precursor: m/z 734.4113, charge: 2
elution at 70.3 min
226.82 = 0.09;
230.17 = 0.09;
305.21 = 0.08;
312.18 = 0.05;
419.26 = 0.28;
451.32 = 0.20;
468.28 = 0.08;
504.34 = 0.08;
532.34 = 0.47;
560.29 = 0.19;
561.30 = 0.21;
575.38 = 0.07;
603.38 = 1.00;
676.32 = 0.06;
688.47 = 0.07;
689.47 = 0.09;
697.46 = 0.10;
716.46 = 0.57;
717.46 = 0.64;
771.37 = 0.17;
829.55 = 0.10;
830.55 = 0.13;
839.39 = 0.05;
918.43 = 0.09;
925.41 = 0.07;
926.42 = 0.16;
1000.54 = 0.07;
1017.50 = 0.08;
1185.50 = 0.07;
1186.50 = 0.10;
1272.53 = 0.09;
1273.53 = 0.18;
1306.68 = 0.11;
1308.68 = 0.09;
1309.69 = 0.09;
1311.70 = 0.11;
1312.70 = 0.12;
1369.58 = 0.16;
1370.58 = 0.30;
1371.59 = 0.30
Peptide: [+304.2071]-YGMDFVK[+304.2071]
Probability: 0.90
PTMs: a TMTpro tag on the N-terminus and a TMTpro tag on K7
Precursor mass error: -0.6 ppm
Backbone bonds with an ion: 4 of 6
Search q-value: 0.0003
Source protein: Orotidine 5'-phosphate decarboxylase (pyrF, Q6MIZ8)
Species: Bdellovibrio bacteriovorus
Order not fixed by the main ion series: G2-D4
Annotation: 451.32 -> y1, 771.37 -> b4, 697.46 -> y3, 918.43 -> b5, 1017.50 -> b6, 305.21 -> cleaved tag, 468.28 -> b1, 1000.54 -> y6
Likely also present: [+304.2071]-NLALLPSGSDSYDTFHR, 3+, precursor 733.04. Ions: 312.18 -> y2, 532.34 -> b2, 560.29 -> y4, 603.38 -> b3, 716.46 -> b4, 829.55 -> b5, 925.41 -> y7

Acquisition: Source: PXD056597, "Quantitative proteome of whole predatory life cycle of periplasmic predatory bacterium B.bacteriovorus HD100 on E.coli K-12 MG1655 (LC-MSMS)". Taxonomy: Bdellovibrio bacteriovorus HD100. The sample: strain: HD100 and K-12 MG1655; material: cell pellet; genotype: wild type; medium: Ca/HEPES buffer. Protease for the digest: trypsin. Instrument of acquisition: Orbitrap Fusion Lumos.